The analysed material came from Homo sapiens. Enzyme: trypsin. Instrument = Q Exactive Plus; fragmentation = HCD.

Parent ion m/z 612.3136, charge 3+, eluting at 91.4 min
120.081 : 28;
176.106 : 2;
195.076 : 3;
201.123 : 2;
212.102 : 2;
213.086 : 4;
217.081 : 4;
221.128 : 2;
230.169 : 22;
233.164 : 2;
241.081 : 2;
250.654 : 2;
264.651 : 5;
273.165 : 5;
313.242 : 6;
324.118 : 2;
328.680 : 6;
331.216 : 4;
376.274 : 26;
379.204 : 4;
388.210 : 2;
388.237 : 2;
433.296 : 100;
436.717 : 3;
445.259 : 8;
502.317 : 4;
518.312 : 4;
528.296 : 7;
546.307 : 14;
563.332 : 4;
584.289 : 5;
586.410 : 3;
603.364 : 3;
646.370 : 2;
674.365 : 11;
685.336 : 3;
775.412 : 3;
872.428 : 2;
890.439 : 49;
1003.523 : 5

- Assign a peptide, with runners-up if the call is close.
  [+229.1629]-TGGTQTDLFTC[+47.9847]GK[+229.1629]
How sure: 0.90

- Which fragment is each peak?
  120.081,immonium F
217.081,int(TD)
230.169,cleaved tag
331.216,b1
376.274,y1
388.237,b2
433.296,y2
445.259,b3
518.312,a4
528.296,b4-18
546.307,b4
584.289,y3
646.370,a5
674.365,b5
685.336,y4
775.412,b6
872.428,b7-18
890.439,b7
1003.523,b8

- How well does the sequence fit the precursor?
  We calculate m/z 612.3134, so the error is +0.3 ppm.

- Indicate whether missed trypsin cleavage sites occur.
  None present.